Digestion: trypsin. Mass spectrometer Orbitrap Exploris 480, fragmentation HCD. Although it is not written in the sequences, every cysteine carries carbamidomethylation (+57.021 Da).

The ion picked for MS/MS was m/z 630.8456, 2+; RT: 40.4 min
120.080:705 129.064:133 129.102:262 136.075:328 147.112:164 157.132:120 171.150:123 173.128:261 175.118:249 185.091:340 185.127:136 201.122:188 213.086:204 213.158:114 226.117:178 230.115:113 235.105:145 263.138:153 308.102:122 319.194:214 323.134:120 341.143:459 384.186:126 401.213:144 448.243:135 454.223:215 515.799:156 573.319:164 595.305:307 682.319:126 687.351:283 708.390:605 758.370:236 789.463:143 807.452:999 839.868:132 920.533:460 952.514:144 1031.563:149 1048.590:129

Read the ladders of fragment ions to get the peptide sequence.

The 2+ precursor at m/z 630.8456 corresponds to a neutral mass of 1259.677 Da.

y series (read from the C-terminus; start 19.018, water plus a proton):
y1 147.112: +128.094 = K
y3 319.194: +172.082 = a gap, perhaps A + T
y4 448.243: +129.049 = E
y5 595.305: +147.062 = F
y6 708.390: +113.085 = L/I
y7 807.452: +99.062 = V
y8 920.533: +113.081 = L/I
y9 1048.590: +128.057 = Q
Interval from the last y ion to the full peptide (MH+): 212.09 = a gap, perhaps D + P

From a start of one proton (1.007), the b ions read from the N-terminal end:
b2 213.086: +212.079 = a gap, perhaps D + P
b3 341.143: +128.057 = Q
b4 454.223: +113.080 = L/I

From these steps alone: (212.079 Da)QLVLFE(172.082 Da)K. Mass does not tell L from I, so L stands for either.

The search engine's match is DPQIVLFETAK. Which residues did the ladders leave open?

DP accounts for the 212.079 gap (calc. 212.080).
TA accounts for the 172.082 gap (calc. 172.085).
The peptide's calculated mass is 1259.676 Da.

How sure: 99%
What each peak is:
y7 807.452
imm. F 120.080
y6 708.390
y8 920.533
b3 341.143
a2 185.091
y5 595.305
y1-H2O 129.102
b4 454.223
y3 319.194
b2 213.086
y2-NH3 201.122
int(PQ) 226.117
y1 147.112
y10++ 573.319
y9-H2O++ 515.799
y9-NH3 1031.563
y7-H2O 789.463
y4 448.243
y9 1048.590
b3-H2O 323.134
int(IV) 213.158